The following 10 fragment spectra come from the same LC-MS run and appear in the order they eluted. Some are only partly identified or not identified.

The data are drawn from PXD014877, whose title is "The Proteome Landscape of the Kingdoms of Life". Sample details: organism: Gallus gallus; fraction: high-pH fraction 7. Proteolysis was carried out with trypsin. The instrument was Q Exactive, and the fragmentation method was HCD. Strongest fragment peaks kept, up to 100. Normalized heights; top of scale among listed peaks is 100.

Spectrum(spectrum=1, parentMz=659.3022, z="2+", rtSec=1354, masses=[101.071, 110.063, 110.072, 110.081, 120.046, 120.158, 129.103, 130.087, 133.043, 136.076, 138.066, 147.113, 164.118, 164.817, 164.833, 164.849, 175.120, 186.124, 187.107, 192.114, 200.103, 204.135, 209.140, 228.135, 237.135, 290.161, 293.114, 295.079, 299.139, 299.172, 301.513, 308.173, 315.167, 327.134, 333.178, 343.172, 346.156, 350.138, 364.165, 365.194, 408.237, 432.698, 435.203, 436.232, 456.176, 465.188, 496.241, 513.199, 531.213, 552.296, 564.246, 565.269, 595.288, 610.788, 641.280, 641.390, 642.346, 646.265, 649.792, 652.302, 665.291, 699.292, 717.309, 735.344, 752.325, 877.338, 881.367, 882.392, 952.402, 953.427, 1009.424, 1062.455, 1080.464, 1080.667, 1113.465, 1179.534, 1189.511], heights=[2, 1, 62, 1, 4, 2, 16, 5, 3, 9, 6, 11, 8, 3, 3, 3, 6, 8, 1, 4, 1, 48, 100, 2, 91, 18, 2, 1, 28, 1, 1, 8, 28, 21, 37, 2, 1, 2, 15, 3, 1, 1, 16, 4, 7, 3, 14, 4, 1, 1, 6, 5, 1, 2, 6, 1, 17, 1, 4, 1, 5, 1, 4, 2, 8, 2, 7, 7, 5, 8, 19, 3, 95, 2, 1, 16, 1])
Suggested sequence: HVAGAESTEAC(cam)GK as its M+1 isotope (confidence 0.99)
Bond coverage: 12 of 12
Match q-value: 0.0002
Labelled peaks:
| m/z | ion |
|---|---|
| 209.140 | a2 |
| 1080.464 | y11 |
| 237.135 | b2 |
| 110.072 | Imm-H |
| 204.135 | y2 |
| 1009.424 | y10 |
| 290.161 | b3-H2O |
| 435.203 | y4 |
| 129.103 | y1-H2O |
| 1179.534 | y12 |
| 364.165 | y3 |
| 147.113 | y1 |
| 752.325 | y7 |
| 308.173 | b3 |
| 953.427 | b10 |
| 186.124 | y2-H2O |
| 881.367 | y8 |
| 882.392 | b9 |
| 564.246 | y5 |
| 952.402 | y9 |
| 665.291 | y6 |
| 130.087 | y1-NH3 |
| 565.269 | b6 |
| 436.232 | b5 |
| 649.792 | parent-H2O²⁺ |
| 365.194 | b4 |
| 133.043 | Imm-C(cam) |
| 1062.455 | y11-H2O |
| 228.135 | int. VAG |
| 735.344 | b8-H2O |
| 299.172 | int. VAGA |
| 1113.465 | b11 |
| 187.107 | y2-NH3 |
| 432.698 | b9-H2O²⁺ |
| 652.302 | b7 |
| 200.103 | int. AGA |
| 408.237 | a5 |
| 346.156 | y3-H2O |

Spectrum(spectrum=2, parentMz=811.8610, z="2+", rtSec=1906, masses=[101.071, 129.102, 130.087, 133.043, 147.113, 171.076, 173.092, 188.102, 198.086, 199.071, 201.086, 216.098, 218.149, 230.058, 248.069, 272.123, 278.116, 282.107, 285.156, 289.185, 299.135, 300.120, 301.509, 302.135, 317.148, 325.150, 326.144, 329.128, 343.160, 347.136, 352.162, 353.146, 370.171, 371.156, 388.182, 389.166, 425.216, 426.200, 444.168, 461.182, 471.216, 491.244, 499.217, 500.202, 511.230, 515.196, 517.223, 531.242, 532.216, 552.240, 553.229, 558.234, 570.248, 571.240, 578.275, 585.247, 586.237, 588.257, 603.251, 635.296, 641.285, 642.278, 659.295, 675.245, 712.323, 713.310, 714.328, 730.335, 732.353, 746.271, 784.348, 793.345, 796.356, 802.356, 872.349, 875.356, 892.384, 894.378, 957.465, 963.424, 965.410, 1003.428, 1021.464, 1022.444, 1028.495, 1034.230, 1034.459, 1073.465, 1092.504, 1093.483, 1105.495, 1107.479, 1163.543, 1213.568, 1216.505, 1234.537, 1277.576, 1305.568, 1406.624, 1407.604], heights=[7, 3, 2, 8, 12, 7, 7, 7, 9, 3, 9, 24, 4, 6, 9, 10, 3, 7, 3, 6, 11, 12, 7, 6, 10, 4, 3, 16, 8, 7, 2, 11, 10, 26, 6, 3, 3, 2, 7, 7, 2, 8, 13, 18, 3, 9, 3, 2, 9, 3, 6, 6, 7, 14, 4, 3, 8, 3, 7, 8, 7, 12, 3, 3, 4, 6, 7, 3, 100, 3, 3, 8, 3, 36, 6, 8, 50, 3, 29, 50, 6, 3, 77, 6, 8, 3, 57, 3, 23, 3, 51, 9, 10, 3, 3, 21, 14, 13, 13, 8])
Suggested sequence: QSTAEAAAC(cam)PGSSDAAK as its M+1 isotope (confidence 0.99)
Bond coverage: 14 of 16
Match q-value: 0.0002
Labelled peaks:
| m/z | ion |
|---|---|
| 732.353 | y8 |
| 1034.459 | y11 |
| 1105.495 | y12 |
| 963.424 | y10 |
| 892.384 | y9 |
| 802.356 | parent-H2O²⁺ |
| 371.156 | b4-NH3 |
| 216.098 | b2 |
| 1234.537 | y13 |
| 500.202 | b5-NH3 |
| 329.128 | int. AC(cam)P |
| 571.240 | b6-NH3 |
| 1305.568 | y14 |
| 499.217 | b5-H2O |
| 1406.624 | y15 |
| 147.113 | y1 |
| 300.120 | b3-NH3 |
| 642.278 | b7-NH3 |
| 299.135 | b3-H2O |
| 317.148 | b3 |
| 370.171 | b4-H2O |
| 272.123 | int. AEA |
| 201.086 | int. AE |
| 198.086 | b2-H2O |
| 875.356 | y9-NH3 |
| 133.043 | Imm-C(cam) |
| 343.160 | int. AEAA |
| 491.244 | y5 |
| 635.296 | y7 |
| 188.102 | a2 |
| 714.328 | y8-H2O |
| 101.071 | a1 |
| 641.285 | b7-H2O |
| 570.248 | b6-H2O |
| 173.092 | int. TA |
| 388.182 | b4 |
| 713.310 | b8-NH3 |
| 872.349 | b9-H2O |
| 302.135 | int. TAE |
| 289.185 | y3 |
| 712.323 | b8-H2O |
| 218.149 | y2 |
| 578.275 | y6 |
| 659.295 | b7 |
| 129.102 | y1-H2O |
| 199.071 | b2-NH3 |
| 1216.505 | y13-H2O |
| 588.257 | b6 |
| 517.223 | b5 |
| 730.335 | b8 |
| 389.166 | int. STAE |
| 130.087 | y1-NH3 |

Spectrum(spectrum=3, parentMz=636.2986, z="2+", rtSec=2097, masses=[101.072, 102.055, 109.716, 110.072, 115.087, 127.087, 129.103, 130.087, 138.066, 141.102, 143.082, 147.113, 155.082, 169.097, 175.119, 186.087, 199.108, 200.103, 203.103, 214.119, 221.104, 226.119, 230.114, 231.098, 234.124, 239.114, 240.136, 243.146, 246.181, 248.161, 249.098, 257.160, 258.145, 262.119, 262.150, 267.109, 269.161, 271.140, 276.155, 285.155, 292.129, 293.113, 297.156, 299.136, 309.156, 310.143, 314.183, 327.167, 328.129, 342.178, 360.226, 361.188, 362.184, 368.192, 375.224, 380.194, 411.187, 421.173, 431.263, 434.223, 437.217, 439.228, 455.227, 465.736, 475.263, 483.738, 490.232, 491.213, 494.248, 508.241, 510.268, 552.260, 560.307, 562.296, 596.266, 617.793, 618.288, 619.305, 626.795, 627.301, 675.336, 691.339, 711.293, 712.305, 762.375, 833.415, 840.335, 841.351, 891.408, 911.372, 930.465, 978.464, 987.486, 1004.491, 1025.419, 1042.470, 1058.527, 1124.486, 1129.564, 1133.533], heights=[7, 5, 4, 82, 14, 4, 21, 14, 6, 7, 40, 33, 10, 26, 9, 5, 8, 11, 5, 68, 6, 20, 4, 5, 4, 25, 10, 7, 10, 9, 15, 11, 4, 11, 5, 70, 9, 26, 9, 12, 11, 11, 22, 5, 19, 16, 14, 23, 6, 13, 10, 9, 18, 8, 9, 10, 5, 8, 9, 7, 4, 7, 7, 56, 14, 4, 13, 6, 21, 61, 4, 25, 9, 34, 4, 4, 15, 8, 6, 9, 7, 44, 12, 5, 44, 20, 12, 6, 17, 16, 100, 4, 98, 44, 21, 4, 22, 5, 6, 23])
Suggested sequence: HELSEDEANVK as its M+1 isotope (confidence 0.99)
Bond coverage: 9 of 10
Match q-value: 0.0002
Labelled peaks:
| m/z | ion |
|---|---|
| 110.072 | Imm-H |
| 267.109 | b2 |
| 1004.491 | y9 |
| 147.113 | y1 |
| 239.114 | a2 |
| 1133.533 | y10 |
| 1025.419 | b9 |
| 129.103 | y1-H2O |
| 362.184 | b3-H2O |
| 891.408 | y8 |
| 911.372 | b8 |
| 249.098 | b2-H2O |
| 130.087 | y1-NH3 |
| 840.335 | b7 |
| 285.155 | int. ANV |
| 711.293 | b6 |
| 380.194 | b3 |
| 246.181 | y2 |
| 360.226 | y3 |
| 431.263 | y4 |
| 627.301 | parent-H2O²⁺ M+1 |
| 560.307 | y5 |
| 675.336 | y6 |
| 626.795 | parent-H2O²⁺ |
| 102.055 | Imm-E |
| 1124.486 | b10 |
| 596.266 | b5 |

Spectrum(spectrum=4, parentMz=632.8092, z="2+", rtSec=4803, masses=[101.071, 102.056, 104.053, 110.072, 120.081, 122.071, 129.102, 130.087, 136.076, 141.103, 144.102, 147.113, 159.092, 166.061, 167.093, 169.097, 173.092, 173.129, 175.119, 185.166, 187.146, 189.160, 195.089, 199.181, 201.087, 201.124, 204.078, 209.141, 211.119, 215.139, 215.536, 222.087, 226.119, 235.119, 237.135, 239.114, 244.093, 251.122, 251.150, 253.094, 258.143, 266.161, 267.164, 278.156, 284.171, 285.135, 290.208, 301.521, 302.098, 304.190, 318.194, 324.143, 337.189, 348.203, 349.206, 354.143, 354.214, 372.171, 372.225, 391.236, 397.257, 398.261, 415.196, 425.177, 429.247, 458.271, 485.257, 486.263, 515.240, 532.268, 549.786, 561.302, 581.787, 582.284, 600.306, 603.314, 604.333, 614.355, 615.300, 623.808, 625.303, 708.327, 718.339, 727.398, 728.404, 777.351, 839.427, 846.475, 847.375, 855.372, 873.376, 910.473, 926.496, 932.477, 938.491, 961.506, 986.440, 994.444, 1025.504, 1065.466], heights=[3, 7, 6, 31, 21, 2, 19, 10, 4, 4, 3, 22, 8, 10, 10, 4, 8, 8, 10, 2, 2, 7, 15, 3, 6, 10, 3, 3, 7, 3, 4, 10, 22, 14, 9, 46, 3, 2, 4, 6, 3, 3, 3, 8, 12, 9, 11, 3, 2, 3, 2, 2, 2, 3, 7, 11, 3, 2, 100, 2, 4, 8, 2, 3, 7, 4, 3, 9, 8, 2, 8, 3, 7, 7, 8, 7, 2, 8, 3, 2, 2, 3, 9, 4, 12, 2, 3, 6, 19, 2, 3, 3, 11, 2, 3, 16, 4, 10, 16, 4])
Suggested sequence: THDATLSM(ox)LMK as its M+1 isotope (confidence 0.99)
Bond coverage: 8 of 10
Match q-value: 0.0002
Labelled peaks:
| m/z | ion |
|---|---|
| 239.114 | b2 |
| 110.072 | Imm-H |
| 147.113 | y1 |
| 129.102 | y1-H2O |
| 961.506 | y9-CH4SO |
| 1025.504 | y9 |
| 354.143 | b3 |
| 130.087 | y1-NH3 |
| 549.786 | y10-CH4SO²⁺ |
| 600.306 | parent-CH4SO²⁺ |
| 278.156 | y2 |
| 582.284 | y10²⁺ M+1 |
| 211.119 | a2 |
| 581.787 | y10²⁺ |
| 846.475 | y8-CH4SO |
| 104.053 | Imm-M |
| 910.473 | y8 |
| 708.327 | b7-H2O |
| 873.376 | b8 |
| 425.177 | b4 |
| 839.427 | y7 |
| 625.303 | y5 |
| 855.372 | b8-H2O |
| 391.236 | y3 |

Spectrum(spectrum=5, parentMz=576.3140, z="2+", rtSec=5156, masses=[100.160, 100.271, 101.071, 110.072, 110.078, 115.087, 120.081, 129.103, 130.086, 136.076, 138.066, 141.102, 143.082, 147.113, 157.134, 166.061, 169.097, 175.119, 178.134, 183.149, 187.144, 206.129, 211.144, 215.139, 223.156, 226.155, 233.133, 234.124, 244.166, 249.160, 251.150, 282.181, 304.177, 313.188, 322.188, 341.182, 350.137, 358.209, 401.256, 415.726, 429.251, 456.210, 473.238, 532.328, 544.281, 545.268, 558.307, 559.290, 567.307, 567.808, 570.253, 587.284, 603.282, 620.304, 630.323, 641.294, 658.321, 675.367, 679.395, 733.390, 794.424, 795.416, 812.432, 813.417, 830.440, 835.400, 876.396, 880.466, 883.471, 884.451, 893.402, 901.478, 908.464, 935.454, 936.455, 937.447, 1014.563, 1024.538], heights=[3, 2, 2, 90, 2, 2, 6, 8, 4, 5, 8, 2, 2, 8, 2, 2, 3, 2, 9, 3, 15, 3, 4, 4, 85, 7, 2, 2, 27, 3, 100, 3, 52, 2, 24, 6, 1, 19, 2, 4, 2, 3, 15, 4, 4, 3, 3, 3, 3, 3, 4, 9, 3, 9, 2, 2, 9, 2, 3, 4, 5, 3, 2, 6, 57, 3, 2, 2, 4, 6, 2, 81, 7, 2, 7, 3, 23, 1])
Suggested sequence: HLAPLFDNPK (confidence 0.99)
Bond coverage: 9 of 9
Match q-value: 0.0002
Labelled peaks:
| m/z | ion |
|---|---|
| 251.150 | b2 |
| 110.072 | Imm-H |
| 223.156 | a2 |
| 901.478 | y8 |
| 830.440 | y7 |
| 304.177 | b3-H2O |
| 244.166 | y2 |
| 322.188 | b3 |
| 1014.563 | y9 |
| 358.209 | y3 |
| 473.238 | y4 |
| 620.304 | y5 |
| 587.284 | int. PLFDN |
| 129.103 | y1-H2O |
| 147.113 | y1 |
| 226.155 | y2-H2O |
| 908.464 | b8 |
| 884.451 | y8-NH3 |
| 120.081 | Imm-F |
| 813.417 | y7-NH3 |
| 341.182 | y3-NH3 |
| 794.424 | b7 |
| 211.144 | int. PL |
| 733.390 | y6 |
| 883.471 | y8-H2O |
| 415.726 | y7²⁺ |
| 532.328 | b5 |
| 130.086 | y1-NH3 |
| 567.808 | parent-H2O²⁺ M+1 |
| 456.210 | y4-NH3 |
| 282.181 | int. LAP |
| 567.307 | parent-H2O²⁺ |
| 603.282 | y5-NH3 |
| 183.149 | int. PL-CO |
| 169.097 | int. AP |
| 679.395 | b6 |
| 429.251 | int. APLF |
| 812.432 | y7-H2O |
| 141.102 | int. AP-CO |
| 880.466 | a8 |

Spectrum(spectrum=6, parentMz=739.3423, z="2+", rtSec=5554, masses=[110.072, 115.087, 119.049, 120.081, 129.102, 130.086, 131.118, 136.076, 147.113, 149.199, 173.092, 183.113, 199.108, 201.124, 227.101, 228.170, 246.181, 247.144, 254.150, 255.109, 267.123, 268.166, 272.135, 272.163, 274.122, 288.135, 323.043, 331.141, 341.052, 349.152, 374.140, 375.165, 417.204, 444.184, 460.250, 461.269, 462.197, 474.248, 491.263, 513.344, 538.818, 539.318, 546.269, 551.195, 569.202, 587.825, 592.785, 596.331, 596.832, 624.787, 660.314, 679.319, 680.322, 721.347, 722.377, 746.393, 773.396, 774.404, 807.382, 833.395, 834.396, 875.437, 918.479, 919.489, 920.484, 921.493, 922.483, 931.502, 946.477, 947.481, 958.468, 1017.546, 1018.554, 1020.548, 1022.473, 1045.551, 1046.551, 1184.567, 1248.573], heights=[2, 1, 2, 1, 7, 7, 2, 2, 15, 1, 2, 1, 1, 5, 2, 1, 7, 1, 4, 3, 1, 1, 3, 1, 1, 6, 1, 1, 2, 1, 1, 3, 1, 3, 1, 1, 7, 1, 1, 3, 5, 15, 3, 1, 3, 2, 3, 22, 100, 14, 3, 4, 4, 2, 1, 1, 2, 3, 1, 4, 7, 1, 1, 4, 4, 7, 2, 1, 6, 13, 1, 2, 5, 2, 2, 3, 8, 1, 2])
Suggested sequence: EVPEM(ox)EVEELEK as its M+1 isotope (confidence 0.75)
Labelled peaks:
| m/z | ion |
|---|---|
| 147.113 | y1 |
| 624.787 | y10²⁺ |
| 129.102 | y1-H2O |
| 130.086 | y1-NH3 |
| 201.124 | a2 |
| 592.785 | y10-CH4SO²⁺ |
| 1248.573 | y10 |
| 1022.473 | y8 |
| 875.437 | y7 |
| 958.468 | y8-CH4SO |
| 746.393 | y6 |
| 1184.567 | y10-CH4SO |

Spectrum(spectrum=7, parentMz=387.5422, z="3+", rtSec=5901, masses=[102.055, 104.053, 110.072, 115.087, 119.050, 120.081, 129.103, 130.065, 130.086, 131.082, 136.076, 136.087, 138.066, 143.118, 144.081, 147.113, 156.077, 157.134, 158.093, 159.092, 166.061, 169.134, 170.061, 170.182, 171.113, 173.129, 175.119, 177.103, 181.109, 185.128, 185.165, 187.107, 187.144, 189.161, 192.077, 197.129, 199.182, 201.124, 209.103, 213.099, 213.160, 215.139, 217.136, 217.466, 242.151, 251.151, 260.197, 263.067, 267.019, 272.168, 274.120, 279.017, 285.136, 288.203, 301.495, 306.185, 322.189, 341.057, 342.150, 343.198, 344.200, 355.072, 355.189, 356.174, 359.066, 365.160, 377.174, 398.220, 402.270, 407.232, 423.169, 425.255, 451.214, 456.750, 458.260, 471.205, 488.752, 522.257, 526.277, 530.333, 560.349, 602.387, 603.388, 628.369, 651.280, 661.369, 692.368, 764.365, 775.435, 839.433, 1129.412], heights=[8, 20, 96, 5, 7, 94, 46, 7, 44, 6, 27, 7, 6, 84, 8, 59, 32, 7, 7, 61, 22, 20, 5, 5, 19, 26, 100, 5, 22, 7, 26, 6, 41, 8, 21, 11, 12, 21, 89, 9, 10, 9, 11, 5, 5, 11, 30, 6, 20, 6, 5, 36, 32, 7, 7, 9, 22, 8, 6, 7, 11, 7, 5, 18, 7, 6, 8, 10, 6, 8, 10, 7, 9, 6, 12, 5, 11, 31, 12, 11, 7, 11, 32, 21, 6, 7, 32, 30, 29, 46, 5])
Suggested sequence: LAHFGIDM(ox)LK (confidence 0.99)
Bond coverage: 8 of 9
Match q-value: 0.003
Labelled peaks:
| m/z | ion |
|---|---|
| 110.072 | Imm-H |
| 120.081 | Imm-F |
| 147.113 | y1 |
| 129.103 | y1-H2O |
| 839.433 | y7 |
| 130.086 | y1-NH3 |
| 692.368 | y6 |
| 522.257 | y4 |
| 260.197 | y2 |
| 775.435 | y7-CH4SO |
| 322.189 | b3 |
| 628.369 | y6-CH4SO |
| 104.053 | Imm-M |
| 356.174 | int. AHF |
| 526.277 | b5 |
| 458.260 | y4-CH4SO |
| 488.752 | y8²⁺ |
| 451.214 | b8²⁺ |
| 407.232 | y3 |
| 157.134 | a2 |
| 185.128 | b2 |
| 456.750 | y8-CH4SO²⁺ |

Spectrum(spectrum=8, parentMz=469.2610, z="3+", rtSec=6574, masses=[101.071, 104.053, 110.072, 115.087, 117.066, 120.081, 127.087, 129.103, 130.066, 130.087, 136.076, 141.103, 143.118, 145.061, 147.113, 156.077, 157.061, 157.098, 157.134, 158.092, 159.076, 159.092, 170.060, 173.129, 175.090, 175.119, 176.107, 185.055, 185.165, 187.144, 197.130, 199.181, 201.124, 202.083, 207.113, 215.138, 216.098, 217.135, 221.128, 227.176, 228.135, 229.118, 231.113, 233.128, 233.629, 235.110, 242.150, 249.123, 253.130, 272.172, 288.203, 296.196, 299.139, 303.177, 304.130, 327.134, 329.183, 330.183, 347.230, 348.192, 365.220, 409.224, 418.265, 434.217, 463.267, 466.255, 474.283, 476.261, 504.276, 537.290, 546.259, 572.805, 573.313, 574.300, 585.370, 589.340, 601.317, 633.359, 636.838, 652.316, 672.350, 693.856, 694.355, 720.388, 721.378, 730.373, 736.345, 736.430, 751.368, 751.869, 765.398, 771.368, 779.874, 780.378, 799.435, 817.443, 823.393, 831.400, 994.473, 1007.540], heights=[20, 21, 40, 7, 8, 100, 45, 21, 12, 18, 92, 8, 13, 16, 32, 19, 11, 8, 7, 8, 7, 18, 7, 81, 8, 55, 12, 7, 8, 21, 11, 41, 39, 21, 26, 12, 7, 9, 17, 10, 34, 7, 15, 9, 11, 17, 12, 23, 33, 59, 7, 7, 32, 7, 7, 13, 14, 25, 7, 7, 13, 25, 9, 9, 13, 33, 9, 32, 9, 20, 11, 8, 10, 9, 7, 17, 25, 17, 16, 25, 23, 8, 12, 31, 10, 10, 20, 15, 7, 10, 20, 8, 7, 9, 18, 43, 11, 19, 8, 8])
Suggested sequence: FTVQIPSSQATVK (confidence 0.99)
Bond coverage: 8 of 12
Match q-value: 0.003
Labelled peaks:
| m/z | ion |
|---|---|
| 120.081 | Imm-F |
| 817.443 | y8 |
| 201.124 | y4-NH3²⁺ |
| 147.113 | y1 |
| 720.388 | y7 |
| 409.224 | y8²⁺ |
| 330.183 | b3-H2O |
| 249.123 | b2 |
| 129.103 | y1-H2O |
| 101.071 | Imm-Q |
| 799.435 | y8-H2O |
| 130.087 | y1-NH3 |
| 633.359 | y6 |
| 589.340 | b5 |
| 221.128 | a2 |
| 231.113 | b2-H2O |
| 329.183 | int. TVQ |
| 418.265 | y4 |
| 347.230 | y3 |
| 348.192 | b3 |

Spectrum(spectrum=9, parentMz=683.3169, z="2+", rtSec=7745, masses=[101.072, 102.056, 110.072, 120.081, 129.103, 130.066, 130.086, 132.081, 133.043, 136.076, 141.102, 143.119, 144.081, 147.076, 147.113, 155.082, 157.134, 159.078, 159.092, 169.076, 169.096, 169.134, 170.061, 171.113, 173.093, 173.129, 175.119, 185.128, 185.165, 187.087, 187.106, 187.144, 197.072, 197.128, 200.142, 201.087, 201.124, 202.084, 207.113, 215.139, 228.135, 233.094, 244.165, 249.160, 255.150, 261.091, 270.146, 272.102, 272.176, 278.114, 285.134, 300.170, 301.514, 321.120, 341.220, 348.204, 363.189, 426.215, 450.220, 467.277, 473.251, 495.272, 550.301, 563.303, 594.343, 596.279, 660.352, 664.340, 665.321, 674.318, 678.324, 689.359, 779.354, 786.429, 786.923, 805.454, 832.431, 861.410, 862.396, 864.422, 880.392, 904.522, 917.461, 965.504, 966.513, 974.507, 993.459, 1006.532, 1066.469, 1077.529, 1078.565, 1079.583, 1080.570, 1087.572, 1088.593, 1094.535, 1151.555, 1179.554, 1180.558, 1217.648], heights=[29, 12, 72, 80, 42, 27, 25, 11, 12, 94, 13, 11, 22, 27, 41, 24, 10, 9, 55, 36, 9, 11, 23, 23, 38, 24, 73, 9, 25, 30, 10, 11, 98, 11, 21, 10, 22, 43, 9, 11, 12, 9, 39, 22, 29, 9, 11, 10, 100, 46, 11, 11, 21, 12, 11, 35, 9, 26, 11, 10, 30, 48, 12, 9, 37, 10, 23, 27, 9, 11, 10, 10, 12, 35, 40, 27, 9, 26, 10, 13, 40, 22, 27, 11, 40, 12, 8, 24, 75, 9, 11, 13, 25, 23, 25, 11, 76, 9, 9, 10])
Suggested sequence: WISDWN(deam)LSTDK (confidence 0.95)
Bond coverage: 7 of 10
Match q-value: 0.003
Labelled peaks:
| m/z | ion |
|---|---|
| 272.176 | a2 |
| 1066.469 | y9 |
| 159.092 | Imm-W |
| 129.103 | y1-H2O |
| 147.113 | y1 |
| 130.086 | y1-NH3 |
| 300.170 | b2 |
| 674.318 | parent-H2O²⁺ |
| 450.220 | y4 |
| 678.324 | y6 |
| 363.189 | y3 |
| 563.303 | y5 |
| 1180.558 | y10 M+1 |
| 1179.554 | y10 |

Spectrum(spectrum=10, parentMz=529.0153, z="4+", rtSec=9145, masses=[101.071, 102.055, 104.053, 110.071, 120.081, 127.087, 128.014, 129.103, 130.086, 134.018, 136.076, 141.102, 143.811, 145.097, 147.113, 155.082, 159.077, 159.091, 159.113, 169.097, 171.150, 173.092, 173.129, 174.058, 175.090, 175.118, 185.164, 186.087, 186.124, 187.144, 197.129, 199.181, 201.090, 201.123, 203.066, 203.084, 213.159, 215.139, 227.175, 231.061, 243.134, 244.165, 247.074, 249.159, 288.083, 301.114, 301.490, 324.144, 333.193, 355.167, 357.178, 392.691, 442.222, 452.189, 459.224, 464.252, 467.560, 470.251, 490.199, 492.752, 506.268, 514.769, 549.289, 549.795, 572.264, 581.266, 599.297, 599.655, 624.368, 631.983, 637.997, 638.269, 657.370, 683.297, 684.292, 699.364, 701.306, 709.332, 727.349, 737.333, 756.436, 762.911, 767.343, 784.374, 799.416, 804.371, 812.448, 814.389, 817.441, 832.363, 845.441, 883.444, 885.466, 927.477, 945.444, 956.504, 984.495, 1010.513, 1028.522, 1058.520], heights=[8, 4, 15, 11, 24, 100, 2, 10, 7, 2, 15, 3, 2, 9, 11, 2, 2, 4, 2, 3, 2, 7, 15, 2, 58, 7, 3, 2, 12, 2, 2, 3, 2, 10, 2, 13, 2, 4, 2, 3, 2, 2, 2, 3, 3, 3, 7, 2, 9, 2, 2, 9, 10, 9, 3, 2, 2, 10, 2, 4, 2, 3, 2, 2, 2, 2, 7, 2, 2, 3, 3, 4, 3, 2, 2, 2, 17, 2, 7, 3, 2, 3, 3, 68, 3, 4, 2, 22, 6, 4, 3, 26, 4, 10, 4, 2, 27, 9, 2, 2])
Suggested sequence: AMDDGVK(cam)ELLTVGQEHWK (confidence 0.65) / AMDDGVKE(cam)LLTVGQEHWK (confidence 0.10)
The site of the modification is ambiguous.
Labelled peaks (top candidate):
| m/z | ion |
|---|---|
| 784.374 | y6 |
| 175.090 | a2 |
| 984.495 | y8 |
| 883.444 | y7 |
| 173.129 | int. TV-CO |
| 104.053 | Imm-M |
| 203.084 | b2 |
| 147.113 | y1 |
| 110.071 | Imm-H |
| 442.222 | y7²⁺ |
| 129.103 | y1-H2O |
| 201.123 | int. TV |
| 470.251 | y3 |
| 392.691 | y6²⁺ |
| 452.189 | b8²⁺ |
| 333.193 | y2 |
| 101.071 | Imm-Q |
| 599.297 | y4 |
| 727.349 | y5 |
| 130.086 | y1-NH3 |
| 159.091 | Imm-W |
| 215.139 | int. LT |
| 492.752 | y8²⁺ |
| 102.055 | Imm-E |
| 199.181 | int. LL-CO |
| 288.083 | int. DDG |
| 231.061 | int. DD |
| 762.911 | y12²⁺ |
| 767.343 | y6-NH3 |
| 247.074 | int. MD |
| 549.795 | y9²⁺ M+1 |
| 186.087 | int. GQ |
| 709.332 | y5-H2O |
| 243.134 | int. EL |
| 549.289 | y9²⁺ |
| 187.144 | int. LT-CO |
| 227.175 | int. LL |
| 203.066 | int. DD-CO |
| 812.448 | y13²⁺ |
| 324.144 | int. HW |
| 197.129 | int. LT-H2O |